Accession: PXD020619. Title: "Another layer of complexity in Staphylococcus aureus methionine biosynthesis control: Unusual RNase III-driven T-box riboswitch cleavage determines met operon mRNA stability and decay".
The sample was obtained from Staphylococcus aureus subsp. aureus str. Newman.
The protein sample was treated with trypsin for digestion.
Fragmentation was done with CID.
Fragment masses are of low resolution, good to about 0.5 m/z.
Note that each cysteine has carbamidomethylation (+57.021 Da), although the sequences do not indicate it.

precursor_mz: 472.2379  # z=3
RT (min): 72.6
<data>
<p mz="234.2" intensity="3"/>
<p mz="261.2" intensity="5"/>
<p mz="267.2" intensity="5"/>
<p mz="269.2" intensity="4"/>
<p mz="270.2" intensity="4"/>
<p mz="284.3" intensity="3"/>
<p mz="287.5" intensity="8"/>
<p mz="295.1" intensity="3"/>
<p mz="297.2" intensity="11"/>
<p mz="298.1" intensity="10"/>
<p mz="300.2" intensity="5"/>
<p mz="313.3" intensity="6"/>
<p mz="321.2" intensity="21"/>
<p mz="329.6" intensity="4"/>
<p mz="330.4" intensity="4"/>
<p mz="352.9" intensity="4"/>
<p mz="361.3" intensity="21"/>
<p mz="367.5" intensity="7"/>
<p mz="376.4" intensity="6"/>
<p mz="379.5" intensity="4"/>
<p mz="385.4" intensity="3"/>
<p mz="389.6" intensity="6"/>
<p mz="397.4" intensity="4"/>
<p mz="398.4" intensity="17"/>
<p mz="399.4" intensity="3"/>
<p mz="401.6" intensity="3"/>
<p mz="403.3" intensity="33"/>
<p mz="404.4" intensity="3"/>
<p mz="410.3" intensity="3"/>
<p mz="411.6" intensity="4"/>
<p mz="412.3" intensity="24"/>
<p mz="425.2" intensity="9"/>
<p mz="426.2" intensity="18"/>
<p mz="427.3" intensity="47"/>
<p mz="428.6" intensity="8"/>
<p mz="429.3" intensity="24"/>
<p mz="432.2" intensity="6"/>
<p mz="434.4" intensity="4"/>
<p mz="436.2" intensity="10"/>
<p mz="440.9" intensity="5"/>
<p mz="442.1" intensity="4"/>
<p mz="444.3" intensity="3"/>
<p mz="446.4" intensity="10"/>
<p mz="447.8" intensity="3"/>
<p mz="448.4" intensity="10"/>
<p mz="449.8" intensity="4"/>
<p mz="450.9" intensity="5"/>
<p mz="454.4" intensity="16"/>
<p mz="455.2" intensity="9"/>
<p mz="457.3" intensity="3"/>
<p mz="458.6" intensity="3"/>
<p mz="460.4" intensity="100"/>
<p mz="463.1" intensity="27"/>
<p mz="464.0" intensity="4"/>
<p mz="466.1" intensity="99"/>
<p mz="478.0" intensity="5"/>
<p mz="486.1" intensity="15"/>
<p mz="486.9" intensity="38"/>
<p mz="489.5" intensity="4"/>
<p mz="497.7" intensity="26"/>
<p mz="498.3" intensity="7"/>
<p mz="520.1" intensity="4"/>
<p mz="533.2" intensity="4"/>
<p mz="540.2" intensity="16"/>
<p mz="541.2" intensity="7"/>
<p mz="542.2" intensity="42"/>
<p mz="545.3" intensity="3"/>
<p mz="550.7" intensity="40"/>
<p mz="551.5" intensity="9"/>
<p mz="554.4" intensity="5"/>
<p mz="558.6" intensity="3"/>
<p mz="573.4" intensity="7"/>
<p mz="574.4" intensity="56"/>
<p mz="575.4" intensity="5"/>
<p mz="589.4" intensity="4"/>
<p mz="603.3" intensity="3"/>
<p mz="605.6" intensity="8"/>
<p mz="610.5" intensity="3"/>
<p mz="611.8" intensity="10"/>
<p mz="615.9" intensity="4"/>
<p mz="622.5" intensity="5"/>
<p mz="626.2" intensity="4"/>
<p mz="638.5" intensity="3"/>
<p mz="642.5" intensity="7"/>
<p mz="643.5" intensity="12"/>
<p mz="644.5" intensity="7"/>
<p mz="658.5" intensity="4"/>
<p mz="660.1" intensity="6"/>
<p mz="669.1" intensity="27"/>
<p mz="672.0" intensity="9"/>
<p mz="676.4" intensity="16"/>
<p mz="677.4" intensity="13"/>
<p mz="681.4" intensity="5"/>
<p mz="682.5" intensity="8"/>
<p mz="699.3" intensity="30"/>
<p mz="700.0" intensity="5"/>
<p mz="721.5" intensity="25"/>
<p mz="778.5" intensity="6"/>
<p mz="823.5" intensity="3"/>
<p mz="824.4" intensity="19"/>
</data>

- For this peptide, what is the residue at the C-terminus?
  Residue: arginine (R).

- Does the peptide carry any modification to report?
  Yes, the peptide has a heavy SILAC label on K5 and a heavy SILAC label on R10.

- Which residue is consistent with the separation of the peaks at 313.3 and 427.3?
  gap=114.0; residue=asparagine (N); residue mass=114.0

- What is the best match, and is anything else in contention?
  QWQDK[+8.0142]FFNQR[+10.0083], probability 0.99

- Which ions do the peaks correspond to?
  574.4 is y(4), 427.3 is y(3), 550.7 is y(8) 2+, 486.9 is y(7) 2+, 721.5 is y(5), 429.3 is y(6) 2+, 412.3 is b(6)-H2O 2+, 361.3 is y(5) 2+, 426.2 is b(3)-NH3, 540.2 is b(4)-H2O, 676.4 is b(5)-H2O, 297.2 is b(2)-H2O, 425.2 is b(3)-H2O, 313.3 is y(2), 575.4 is y(4) isotope

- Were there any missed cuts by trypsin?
  Zero.

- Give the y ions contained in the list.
  y2, y3, y4, y5, y6, y7 and y8.

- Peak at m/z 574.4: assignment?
  The signal at m/z 574.4 corresponds to y(4), namely the last 4 residues (FNQR), charge 1+.

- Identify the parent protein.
  Acetolactate synthase (ilvB, A0A0H3K9N7), residues 506 to 515.